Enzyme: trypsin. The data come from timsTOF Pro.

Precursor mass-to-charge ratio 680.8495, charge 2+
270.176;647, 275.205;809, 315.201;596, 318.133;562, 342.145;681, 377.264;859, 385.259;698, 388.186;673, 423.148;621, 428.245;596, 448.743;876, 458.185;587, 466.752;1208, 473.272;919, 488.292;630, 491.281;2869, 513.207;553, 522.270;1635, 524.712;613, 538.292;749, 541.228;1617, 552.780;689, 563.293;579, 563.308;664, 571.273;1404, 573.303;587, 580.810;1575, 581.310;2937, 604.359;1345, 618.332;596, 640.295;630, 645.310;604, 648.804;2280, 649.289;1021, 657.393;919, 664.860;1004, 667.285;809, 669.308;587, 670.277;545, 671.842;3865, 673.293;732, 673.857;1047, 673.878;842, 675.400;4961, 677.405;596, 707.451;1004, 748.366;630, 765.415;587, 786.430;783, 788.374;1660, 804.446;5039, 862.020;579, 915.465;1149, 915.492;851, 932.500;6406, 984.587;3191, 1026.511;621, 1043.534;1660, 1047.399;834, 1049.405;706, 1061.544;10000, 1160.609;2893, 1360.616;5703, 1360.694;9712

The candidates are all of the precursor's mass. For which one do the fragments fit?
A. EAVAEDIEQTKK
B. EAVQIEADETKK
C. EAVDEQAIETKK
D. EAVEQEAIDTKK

Selected: D, EAVEQEAIDTKK. Per candidate, the matched b and y ions number 4 for A, 4 for B, 4 for C and 10 for D.

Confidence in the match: firm, 99%
Labelled peaks:
* 275.21 = y2
* 458.19 = int(EQEA)
* 466.75 = y8^2+
* 473.27 = y4-H2O
* 491.28 = y4
* 522.27 = y9-H2O^2+
* 580.81 = y10^2+
* 604.36 = y5
* 657.39 = y6-H2O
* 671.84 = precursor-H2O^2+
* 675.40 = y6
* 786.43 = y7-H2O
* 804.45 = y7
* 915.47 = y8-NH3
* 932.50 = y8
* 1043.53 = y9-H2O
* 1061.54 = y9
* 1160.61 = y10
* 1360.69 = precursor